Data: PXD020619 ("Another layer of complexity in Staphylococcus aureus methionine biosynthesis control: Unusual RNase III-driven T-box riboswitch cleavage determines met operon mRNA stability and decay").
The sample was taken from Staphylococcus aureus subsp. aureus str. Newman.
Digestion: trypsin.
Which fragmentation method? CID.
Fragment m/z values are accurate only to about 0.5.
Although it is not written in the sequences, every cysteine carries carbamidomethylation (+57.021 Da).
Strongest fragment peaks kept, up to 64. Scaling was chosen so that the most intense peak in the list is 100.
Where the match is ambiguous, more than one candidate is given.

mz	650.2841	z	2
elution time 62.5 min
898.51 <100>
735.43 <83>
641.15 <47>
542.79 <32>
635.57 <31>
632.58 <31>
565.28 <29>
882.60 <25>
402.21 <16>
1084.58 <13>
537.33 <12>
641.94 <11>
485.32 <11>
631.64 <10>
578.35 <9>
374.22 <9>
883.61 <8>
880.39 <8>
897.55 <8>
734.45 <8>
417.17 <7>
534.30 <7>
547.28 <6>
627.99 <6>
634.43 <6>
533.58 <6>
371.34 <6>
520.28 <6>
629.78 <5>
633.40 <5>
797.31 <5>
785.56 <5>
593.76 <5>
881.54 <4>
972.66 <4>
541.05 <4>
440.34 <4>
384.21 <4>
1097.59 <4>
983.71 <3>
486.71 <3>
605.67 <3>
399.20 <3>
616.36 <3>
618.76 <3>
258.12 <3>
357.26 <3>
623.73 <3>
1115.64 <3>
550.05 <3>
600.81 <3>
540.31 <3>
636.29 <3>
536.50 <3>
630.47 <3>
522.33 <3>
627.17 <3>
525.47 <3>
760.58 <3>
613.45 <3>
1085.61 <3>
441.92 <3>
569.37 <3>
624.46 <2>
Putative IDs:
1. SGAWYSYNGER(+10.01)	confident, 99%
Modifications: a heavy SILAC label on R11
Chemical formula: C51[13C]6H76N12[15N]4O19
Monoisotopic mass: 1298.5555 Da
Error: -1.5 ppm
Explained intensity: 60%
Cleavages seen: 7 of 10
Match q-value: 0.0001
Protein: Protein RecA (recA, A6QGI4)
Residues: 286-296
Measured neutral mass: 1298.554 Da
Order taken from the database: S1-G2, S6-Y7, G9-E10
Marked peaks: y3 (371.34), a4 (374.22), b4-H2O (384.21), b4 (402.21), y4 (485.32), a5 (537.33), y8²⁺ (542.79), b5-H2O (547.28), b5 (565.28), y9²⁺ (578.35), b6-H2O (634.43), p-H2O²⁺ (641.15), y6 (735.43), b7-H2O (797.31), y7-H2O (880.39), y7 (898.51), y8 (1084.58), y8 iso1 (1085.61), b10-H2O (1097.59), b10 (1115.64)